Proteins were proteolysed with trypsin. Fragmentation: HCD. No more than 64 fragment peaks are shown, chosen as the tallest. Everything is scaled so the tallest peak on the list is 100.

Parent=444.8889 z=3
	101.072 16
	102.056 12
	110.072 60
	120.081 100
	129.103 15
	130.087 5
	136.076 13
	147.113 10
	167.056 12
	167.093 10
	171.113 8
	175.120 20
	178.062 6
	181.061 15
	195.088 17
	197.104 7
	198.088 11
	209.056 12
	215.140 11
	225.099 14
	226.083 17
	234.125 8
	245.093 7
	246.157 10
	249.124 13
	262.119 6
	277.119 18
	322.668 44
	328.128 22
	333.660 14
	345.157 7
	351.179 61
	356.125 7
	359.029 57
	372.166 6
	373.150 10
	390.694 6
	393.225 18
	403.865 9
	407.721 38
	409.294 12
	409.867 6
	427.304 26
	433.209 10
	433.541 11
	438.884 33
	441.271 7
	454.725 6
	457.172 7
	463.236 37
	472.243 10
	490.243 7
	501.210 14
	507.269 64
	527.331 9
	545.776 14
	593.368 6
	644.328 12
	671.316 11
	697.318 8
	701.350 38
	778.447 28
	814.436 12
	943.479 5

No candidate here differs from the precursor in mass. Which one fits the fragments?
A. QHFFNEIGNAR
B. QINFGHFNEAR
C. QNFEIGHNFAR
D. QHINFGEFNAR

Option: C; peptide: QNFEIGHNFAR. Match counts for b and y ions: 2 for A, 2 for B, 13 for C and 3 for D.

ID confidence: very high
Labelled peaks: 101.07 = a(1); 102.06 = imm E; 110.07 = imm H; 120.08 = imm F; 167.09 = int GH-CO; 171.11 = int IG; 175.12 = y(1); 195.09 = int GH; 225.10 = b(2)-H2O; 226.08 = b(2)-NH3; 234.13 = int NF-CO; 246.16 = y(2); 249.12 = int FE-CO; 262.12 = int NF; 277.12 = int FE; 322.67 = y(5)^2+; 351.18 = y(6)^2+; 372.17 = b(3)-H2O; 373.15 = b(3)-NH3; 393.23 = y(3); 407.72 = y(7)^2+; 438.88 = precursor-H2O^3+; 463.24 = y(8)-H2O^2+; 472.24 = y(8)^2+; 490.24 = y(4)-NH3; 501.21 = b(4)-H2O; 507.27 = y(4); 545.78 = y(9)^2+; 644.33 = y(5); 671.32 = b(6)-H2O; 701.35 = y(6); 814.44 = y(7); 943.48 = y(8)